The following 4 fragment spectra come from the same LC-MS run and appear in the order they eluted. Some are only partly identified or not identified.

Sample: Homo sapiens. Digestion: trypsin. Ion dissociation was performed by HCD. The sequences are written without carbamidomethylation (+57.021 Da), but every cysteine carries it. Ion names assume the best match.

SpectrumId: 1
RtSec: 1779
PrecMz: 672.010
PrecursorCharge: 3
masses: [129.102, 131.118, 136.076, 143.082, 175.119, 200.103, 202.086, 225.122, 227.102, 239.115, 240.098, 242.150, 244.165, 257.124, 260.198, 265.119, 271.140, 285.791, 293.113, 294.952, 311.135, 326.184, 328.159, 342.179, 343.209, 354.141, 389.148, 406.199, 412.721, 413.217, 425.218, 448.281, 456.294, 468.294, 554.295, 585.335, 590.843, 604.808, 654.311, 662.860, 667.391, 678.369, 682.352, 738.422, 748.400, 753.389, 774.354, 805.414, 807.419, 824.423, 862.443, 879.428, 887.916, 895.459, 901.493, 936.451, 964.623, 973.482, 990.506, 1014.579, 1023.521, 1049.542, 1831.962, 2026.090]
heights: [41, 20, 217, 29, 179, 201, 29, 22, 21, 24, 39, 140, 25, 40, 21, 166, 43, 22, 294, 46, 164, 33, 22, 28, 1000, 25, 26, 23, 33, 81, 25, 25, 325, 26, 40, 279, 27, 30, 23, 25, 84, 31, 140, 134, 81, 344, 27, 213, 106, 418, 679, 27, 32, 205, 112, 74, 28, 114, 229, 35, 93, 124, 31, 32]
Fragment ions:
136.076  imm. Y
143.082  int AA
175.119  y1
200.103  int AQ
227.102  int PE
257.124  int QQ
265.119  int YE-CO
271.140  int AAQ
293.113  int YE
326.184  y3-NH3
328.159  int AQQ
342.179  int AAAQ
343.209  y3
406.199  int YEI
412.721  b10^2+
456.294  y4
554.295  b6
585.335  y5
604.808  b14^2+
682.352  b8
748.400  y6
753.389  b9
805.414  y7
824.423  b10
862.443  y8
895.459  b11
973.482  y9-NH3
990.506  y9
1023.521  b12
ID: KGPEAAGAAAAQQGGYEIPAR as its M+1 isotope (fairly confident, 90%)

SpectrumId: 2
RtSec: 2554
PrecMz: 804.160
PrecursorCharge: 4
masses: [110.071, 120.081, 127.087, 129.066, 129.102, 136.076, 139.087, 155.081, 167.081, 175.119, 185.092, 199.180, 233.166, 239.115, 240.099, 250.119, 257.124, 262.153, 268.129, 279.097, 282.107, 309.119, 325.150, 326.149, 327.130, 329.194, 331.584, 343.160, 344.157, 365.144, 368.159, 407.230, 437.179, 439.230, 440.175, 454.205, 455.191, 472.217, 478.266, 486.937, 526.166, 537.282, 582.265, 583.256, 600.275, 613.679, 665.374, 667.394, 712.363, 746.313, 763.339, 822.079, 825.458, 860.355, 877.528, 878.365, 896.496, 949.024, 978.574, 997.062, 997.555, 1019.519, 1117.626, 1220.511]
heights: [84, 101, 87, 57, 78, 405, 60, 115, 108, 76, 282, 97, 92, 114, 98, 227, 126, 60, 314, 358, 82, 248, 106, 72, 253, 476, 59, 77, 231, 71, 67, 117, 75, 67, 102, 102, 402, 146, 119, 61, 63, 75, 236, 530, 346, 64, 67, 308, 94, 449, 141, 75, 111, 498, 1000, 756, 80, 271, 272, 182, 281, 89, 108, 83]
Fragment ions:
110.071  imm. H
127.087  int GP-CO
136.076  imm. Y
155.081  int GP
167.081  int PS-H2O
175.119  y1
185.092  int PS
239.115  int HT
257.124  int QQ
279.097  int YD
326.149  b3-H2O
327.130  b3-NH3
329.194  y3
343.160  int PSTG
344.157  b3
439.230  int PVQN
454.205  b4-H2O
455.191  b4-NH3
472.217  b4
582.265  b5-H2O
600.275  b5
667.394  y6
746.313  b6-NH3
763.339  b6
860.355  b7-H2O
877.528  y8
878.365  b7
978.574  y9
997.062  y19^2+
997.555  y19^2+ isotope
1220.511  b11
ID: QSQQQYDPSTGPPVQNAASLHTPLPQLPGR as its M+1 isotope (leaning, 70%); or QSQQQYDPSTGPPVQN[+0.9840]AASLHTPLPQLPGR (doubtful, 10%); or QSQQQYDPSTGPPVQ[+0.9840]NAASLHTPLPQLPGR (doubtful, 10%)

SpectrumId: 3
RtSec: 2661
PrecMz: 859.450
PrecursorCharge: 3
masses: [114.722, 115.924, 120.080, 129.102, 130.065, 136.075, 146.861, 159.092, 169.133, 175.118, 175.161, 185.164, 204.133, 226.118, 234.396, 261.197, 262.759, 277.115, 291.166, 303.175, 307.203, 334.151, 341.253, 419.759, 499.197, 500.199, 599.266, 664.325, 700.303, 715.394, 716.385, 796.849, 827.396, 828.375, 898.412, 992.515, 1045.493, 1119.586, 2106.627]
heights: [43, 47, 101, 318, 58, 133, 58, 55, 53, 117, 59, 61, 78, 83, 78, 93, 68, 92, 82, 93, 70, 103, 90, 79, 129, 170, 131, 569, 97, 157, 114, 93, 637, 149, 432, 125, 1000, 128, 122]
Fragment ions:
120.080  imm. F
129.102  y1-H2O
136.075  imm. Y
204.133  y2
291.166  y3
341.253  b3
664.325  y7
827.396  y8
898.412  y9
1045.493  y10
ID: KIVKDVLEGYNGTIFAYGQTSSGK as its M+1 isotope (leaning, 65%); or KIVKDVLEGYN[+0.9840]GTIFAYGQTSSGK (doubtful, 25%)

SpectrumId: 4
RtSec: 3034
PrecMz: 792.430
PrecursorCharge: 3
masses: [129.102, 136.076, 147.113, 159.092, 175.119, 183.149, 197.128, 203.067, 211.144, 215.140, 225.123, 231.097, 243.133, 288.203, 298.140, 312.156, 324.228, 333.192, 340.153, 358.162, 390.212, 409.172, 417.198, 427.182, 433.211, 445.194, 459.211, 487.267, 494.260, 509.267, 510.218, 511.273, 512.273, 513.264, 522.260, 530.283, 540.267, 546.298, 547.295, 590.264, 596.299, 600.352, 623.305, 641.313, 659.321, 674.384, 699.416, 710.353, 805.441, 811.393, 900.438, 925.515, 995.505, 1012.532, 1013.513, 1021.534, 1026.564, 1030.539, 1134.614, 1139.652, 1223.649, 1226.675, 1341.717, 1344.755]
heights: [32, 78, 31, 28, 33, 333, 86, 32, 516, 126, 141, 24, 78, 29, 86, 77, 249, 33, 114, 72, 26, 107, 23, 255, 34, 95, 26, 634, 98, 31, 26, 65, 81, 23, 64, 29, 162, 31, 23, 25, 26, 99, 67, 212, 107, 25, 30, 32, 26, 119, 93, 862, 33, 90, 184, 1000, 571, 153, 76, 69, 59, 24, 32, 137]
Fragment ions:
129.102  y1-H2O
136.076  imm. Y
147.113  y1
243.133  b4^2+
324.228  int IPI
433.211  int PTYA
509.267  y4
511.273  y9^2+
513.264  int PITNS
596.299  y5
710.353  y6
811.393  y7
900.438  b8-NH3
1012.532  b9-H2O
1013.513  b9-NH3
1021.534  y9
1030.539  b9
1134.614  y10
1223.649  b11-NH3
1344.755  y12
ID: QPMKPTYAIPIIPITNSSQFK as its M+1 isotope (fairly confident, 90%)